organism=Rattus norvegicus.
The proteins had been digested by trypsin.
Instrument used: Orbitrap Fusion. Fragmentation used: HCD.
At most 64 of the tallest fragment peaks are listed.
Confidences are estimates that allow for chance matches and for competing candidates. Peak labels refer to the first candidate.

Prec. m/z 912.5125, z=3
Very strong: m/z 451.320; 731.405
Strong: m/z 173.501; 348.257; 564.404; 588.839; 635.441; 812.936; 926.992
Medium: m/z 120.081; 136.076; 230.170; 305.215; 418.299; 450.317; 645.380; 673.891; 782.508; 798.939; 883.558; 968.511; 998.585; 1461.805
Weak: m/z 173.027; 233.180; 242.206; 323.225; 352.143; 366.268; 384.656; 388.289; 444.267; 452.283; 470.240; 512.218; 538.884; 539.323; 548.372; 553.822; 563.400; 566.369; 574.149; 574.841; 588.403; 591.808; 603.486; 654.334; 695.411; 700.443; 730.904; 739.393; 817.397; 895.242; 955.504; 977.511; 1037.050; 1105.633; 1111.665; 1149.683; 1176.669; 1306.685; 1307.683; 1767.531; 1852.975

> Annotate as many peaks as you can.
120.08 immonium F
136.08 immonium Y
305.22 tag ion
444.27 b5++
451.32 y1
564.40 y2
588.84 b8++
635.44 y3
645.38 b9++
673.89 b10++
731.41 b11++
782.51 y4
812.94 b12++
883.56 y5
926.99 b14++
968.51 b15-H2O++
977.51 b15++
998.59 y6
1105.63 b7
1111.67 y7
1176.67 b8
1461.81 b11
1852.98 b14

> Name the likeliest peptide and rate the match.
* (tmtpro)-SRPLEFAAIGDYLDTFALK(tmtpro) (0.99)

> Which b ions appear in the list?
b5, b7, b8, b9, b10, b11, b12, b14 and b15.

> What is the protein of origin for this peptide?
Sorting nexin-30 (Snx30, A0A0G2JUF2), residues 237 to 255.